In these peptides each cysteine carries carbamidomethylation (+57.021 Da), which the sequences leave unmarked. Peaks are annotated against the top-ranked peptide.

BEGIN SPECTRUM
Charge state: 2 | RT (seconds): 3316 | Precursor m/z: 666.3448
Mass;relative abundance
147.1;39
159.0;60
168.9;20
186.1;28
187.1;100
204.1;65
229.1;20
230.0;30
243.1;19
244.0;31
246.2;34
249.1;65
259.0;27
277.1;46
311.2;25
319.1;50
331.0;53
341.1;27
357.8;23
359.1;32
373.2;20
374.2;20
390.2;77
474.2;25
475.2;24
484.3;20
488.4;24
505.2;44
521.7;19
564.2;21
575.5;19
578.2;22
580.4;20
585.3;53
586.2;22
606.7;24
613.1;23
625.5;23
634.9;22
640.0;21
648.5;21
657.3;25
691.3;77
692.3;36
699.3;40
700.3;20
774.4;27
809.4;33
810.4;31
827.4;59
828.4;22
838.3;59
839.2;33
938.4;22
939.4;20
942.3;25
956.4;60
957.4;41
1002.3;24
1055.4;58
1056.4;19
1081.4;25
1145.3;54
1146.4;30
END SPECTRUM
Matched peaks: y1 = 147.1, y2 = 246.2, y3 = 359.1, y4 = 488.4, y5 = 585.3, y6 = 699.3, y7 = 827.4, y8 = 956.4, y9 = 1055.4, b2 = 277.1, b4 = 505.2, y2-NH3 = 229.1, y8-H2O = 938.4, b2-H2O = 259.0, a2 = 249.1, y3-H2O or y6-H2O 2+ = 341.1, parent-H2O 2+ = 657.3, y5 isotope = 586.2, y6 isotope = 700.3, y7 isotope = 828.4, y8 isotope = 957.4, y9 isotope = 1056.4
Call: EFVEQNPELVK [almost certain]
Modifications: none
Bond coverage: 9 of 10
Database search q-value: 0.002
Species: Filifactor alocis

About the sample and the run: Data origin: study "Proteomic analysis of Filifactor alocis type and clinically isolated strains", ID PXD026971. This one is from Filifactor alocis. The study compares the whole proteomes of a Filifactor alocis reference strain and nine clinical oral isolates by label-free quantification, in triplicate cultures per strain. Strains carrying the RTX toxin gene ftxA are compared with strains lacking it. Sample conditions: material: cells; medium: fastidious anaerobe agar; time: 3 days; extract: tryptic digest (PreOmics iST). Proteolytic enzyme: trypsin. MS/MS on Orbitrap Fusion, fragmentation by HCD. Low-resolution MS/MS; allow 0.5 m/z on fragment masses.